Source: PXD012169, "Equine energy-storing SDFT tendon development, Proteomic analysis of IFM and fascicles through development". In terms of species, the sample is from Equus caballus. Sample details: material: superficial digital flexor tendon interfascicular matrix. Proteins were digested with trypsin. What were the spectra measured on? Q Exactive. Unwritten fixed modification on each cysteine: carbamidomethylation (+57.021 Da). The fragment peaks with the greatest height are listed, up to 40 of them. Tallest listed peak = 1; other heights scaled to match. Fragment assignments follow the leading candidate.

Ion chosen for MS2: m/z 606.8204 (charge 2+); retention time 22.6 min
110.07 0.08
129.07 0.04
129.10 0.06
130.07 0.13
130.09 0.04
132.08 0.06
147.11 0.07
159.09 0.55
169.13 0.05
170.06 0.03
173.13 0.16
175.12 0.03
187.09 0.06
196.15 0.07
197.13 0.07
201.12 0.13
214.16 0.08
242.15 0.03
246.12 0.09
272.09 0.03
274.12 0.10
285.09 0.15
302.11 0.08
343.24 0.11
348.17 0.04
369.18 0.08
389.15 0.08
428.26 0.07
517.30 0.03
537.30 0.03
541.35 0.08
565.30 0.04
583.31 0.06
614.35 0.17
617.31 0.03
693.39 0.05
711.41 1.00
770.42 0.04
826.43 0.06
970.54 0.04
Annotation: y1 +K at 147.11, y3 +PV at 343.24, y5 +SS at 517.30, y6 +P at 614.35, y7 +P at 711.41, y8 +D at 826.43, b2 +IS at 201.12, y1-H2O at 129.10, y1-NH3 at 130.09, y7-H2O at 693.39, a2 at 173.13, internal PV-CO at 169.13, internal PV at 197.13, internal SW-CO at 246.12, internal SW at 274.12, internal WD at 302.11, internal PPSS at 369.18, internal SWD at 389.15, internal PPSSPV at 565.30, immonium W at 159.09
Putative peptide: ISWDPPSSPVK (99%)
Formula: C56H85N13O17
Calculated monoisotopic mass: 1211.6186 Da
Precursor mass error: +6.3 ppm
Intensity explained: 72%
Protein: Collagen alpha-1(XIV) chain (COL14A1, A0A9L0RD15)
Protein positions: 847-857
Taxon: Equus caballus
Precursor neutral mass: 1211.626 Da
Stretches of unproven order: I1-S2, P9-V10